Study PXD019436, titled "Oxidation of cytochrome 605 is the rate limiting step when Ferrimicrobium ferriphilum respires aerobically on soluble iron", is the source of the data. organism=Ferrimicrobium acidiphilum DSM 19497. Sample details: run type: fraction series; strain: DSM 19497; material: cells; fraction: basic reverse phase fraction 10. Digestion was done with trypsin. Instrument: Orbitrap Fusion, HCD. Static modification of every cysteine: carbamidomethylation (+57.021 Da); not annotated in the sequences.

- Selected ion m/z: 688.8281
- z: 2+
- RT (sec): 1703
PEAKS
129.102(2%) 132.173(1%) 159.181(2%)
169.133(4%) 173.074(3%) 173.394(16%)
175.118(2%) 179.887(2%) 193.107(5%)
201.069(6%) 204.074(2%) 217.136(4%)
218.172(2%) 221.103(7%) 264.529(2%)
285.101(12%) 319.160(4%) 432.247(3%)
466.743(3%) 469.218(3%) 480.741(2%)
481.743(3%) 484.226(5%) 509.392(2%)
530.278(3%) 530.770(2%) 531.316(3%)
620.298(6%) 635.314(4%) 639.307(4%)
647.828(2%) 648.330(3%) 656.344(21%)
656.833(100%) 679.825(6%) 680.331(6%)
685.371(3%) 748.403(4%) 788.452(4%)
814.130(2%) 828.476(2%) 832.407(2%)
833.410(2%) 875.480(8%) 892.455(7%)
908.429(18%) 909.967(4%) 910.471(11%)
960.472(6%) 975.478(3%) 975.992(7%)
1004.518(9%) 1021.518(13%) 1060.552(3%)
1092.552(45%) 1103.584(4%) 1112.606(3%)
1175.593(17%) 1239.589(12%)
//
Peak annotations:
175.118 y_1
635.314 y_5
748.403 y_6
908.429 y_7
1021.518 y_8
1092.552 y_9
1239.589 y_10
620.298 y_10²⁺
285.101 b_2
469.218 b_4
530.278 y_4-H2O
1175.593 y_10-CH4SO
221.103 b_2-CH4SO
679.825 parent-H2O²⁺
680.331 parent-H2O²⁺ isotope
Proposed peptides:
#1 HM[Oxidation]AICLSLMER (confidence 0.99)
Molecular formula: C56H97N17O17S3
Mass error: +0.4 ppm
Cleavages seen: 7 of 10
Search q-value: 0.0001
Species: Ferrimicrobium acidiphilum
Neutral mass: 1375.642 Da